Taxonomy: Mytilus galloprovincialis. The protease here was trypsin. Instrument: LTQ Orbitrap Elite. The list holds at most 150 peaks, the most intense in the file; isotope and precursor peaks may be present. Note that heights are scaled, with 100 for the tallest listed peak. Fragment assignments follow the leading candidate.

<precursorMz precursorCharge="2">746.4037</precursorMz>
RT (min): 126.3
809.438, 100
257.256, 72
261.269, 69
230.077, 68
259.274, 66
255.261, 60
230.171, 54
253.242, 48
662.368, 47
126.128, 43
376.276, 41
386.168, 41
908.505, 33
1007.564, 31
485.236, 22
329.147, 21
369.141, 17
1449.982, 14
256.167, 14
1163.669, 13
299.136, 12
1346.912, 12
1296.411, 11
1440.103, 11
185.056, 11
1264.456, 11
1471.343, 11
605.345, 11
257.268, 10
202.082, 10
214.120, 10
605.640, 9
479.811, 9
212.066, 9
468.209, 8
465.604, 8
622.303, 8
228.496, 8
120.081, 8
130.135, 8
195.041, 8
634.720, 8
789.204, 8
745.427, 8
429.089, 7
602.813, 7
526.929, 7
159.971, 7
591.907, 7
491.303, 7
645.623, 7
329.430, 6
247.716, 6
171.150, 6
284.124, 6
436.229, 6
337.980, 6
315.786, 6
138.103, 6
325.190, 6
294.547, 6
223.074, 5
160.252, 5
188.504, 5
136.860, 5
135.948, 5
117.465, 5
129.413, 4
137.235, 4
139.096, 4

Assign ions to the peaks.
immonium F at 120.081; reporter at 126.128; reporter at 130.135; a2 at 202.082; b2-18 at 212.066; int(NV) at 214.120; b2 at 230.077; whole tag at 230.171; int(VGV) at 256.167; b3 at 329.147; b4-17 at 369.141; y1 at 376.276; b4 at 386.168; b5-17 at 468.209; b5 at 485.236; y2 at 491.303; y3 at 605.345; y4 at 662.368; y5 at 809.438; y6 at 908.505; y9 at 1163.669

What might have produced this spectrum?
DNVGVVVFGNDK[TMT6plex] (prob. 0.99)

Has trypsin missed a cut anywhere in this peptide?
Zero.

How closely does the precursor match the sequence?
The mass error is -0.2 ppm, as the calculated m/z is 746.4039.